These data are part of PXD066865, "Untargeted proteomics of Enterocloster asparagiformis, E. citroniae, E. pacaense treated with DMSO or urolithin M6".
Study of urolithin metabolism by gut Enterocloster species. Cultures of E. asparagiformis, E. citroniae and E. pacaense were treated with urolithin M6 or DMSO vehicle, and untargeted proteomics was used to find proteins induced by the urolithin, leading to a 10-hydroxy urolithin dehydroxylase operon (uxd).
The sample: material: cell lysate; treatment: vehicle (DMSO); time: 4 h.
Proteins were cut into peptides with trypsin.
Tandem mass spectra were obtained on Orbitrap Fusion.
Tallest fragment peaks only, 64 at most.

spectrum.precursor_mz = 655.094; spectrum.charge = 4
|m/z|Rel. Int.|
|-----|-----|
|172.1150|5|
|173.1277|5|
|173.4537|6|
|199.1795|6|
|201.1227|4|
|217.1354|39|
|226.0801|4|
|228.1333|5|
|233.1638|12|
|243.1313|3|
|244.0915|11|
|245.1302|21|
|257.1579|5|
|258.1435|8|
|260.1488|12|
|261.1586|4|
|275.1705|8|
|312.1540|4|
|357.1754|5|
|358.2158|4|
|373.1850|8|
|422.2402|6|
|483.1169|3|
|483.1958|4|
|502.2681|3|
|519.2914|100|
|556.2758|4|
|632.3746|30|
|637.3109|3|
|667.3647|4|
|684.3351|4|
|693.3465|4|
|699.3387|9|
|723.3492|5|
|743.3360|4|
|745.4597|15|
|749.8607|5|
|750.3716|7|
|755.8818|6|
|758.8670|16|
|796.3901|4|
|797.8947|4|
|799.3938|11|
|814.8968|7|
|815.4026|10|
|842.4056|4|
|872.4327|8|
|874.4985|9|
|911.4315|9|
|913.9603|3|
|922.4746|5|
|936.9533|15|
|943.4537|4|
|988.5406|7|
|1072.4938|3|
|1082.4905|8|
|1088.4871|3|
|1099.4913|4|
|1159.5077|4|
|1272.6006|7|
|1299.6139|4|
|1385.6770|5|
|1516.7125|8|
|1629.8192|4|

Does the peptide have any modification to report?
No modification to report.

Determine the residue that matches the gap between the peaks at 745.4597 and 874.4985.
Gap 129.0388: glutamate (E), residue mass 129.0426.

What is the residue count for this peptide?
22 amino acid residues.

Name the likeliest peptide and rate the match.
  MILSETVEQREEALNELIPFQK [99%]

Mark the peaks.
519.2914 y4
217.1354 a2
632.3746 y5
245.1302 b2
758.8670 b13++
745.4597 y6
936.9533 b16++
260.1488 y4++
244.0915 internal NE
815.4026 b14++
874.4985 y7
872.4327 b15++
258.1435 y2-NH3
373.1850 internal PFQ
1516.7125 b13
275.1705 y2
988.5406 y8
422.2402 y3
922.4746 y15++
749.8607 b13-H2O++
173.1277 internal LS-CO
723.3492 b12++
357.1754 internal VEQ
257.1579 y2-H2O
228.1333 internal LN
358.2158 b3
226.0801 internal NE-H2O
201.1227 internal LS
1299.6139 b11-NH3
556.2758 b5-H2O
1629.8192 b14
913.9603 y15-NH3++
502.2681 y4-NH3
243.1313 internal EL

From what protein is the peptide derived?
Pyruvate, phosphate dikinase (ppdK, A0A3E2VQK9, Enterocloster citroniae), residues 580 to 601; it is shared, with other genes numbering 1.

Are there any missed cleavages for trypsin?
1, C-terminal to R10.